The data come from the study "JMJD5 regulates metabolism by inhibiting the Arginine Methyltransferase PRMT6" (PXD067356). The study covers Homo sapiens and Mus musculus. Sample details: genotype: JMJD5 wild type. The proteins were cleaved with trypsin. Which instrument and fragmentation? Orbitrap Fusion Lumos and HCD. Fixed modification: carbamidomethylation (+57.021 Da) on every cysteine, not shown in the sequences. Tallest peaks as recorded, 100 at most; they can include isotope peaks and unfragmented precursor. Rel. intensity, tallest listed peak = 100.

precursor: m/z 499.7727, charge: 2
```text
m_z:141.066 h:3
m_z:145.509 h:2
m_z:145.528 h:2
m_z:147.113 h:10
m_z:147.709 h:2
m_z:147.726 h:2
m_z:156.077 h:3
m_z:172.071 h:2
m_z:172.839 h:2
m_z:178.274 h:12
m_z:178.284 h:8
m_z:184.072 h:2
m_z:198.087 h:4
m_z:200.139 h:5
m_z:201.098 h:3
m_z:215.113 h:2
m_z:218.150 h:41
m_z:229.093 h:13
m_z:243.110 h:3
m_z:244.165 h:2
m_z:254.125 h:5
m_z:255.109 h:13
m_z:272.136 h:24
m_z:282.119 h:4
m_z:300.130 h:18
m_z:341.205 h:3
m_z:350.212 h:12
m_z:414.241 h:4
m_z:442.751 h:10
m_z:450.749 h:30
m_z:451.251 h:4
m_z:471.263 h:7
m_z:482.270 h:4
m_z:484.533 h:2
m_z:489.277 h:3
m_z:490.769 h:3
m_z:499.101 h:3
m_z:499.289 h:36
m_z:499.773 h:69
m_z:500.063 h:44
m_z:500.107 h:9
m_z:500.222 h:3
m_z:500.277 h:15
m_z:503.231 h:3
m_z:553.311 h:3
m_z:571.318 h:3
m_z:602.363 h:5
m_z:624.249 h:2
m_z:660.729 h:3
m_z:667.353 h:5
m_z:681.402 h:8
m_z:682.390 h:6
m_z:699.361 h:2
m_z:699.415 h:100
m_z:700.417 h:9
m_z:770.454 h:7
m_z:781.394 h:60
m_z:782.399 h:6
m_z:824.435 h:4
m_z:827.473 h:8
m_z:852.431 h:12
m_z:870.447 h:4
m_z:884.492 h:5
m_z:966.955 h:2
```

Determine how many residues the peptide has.
11 residues.

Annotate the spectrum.
  147.113 y(1)
  172.071 b(3)
  200.139 y(2)-18
  201.098 a(4)
  218.150 y(2)
  229.093 b(4)
  243.110 internal-GGGA
  272.136 a(5)
  282.119 b(5)-18
  300.130 b(5)
  341.205 y(6)-18(2+)
  350.212 y(6)(2+)
  414.241 y(8)(2+)
  442.751 y(9)(2+)
  471.263 y(10)(2+)
  482.270 internal-PLRD
  489.277 y(4)
  490.769 prec-18(2+)
  499.773 prec(2+)
  553.311 internal-PLRDA
  602.363 y(5)
  681.402 y(6)-18
  682.390 y(6)-17
  699.415 y(6)
  700.417 y(6)+i
  770.454 y(7)
  781.394 b(9)
  782.399 b(9)+i
  824.435 a(10)
  827.473 y(8)
  852.431 b(10)
  884.492 y(9)

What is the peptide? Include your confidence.
GGGGAPLRDAK 99%

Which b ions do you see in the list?
b3, b4, b5, b9 and b10.

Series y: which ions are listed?
y1, y2, y4, y5, y6, y7, y8, y9 and y10.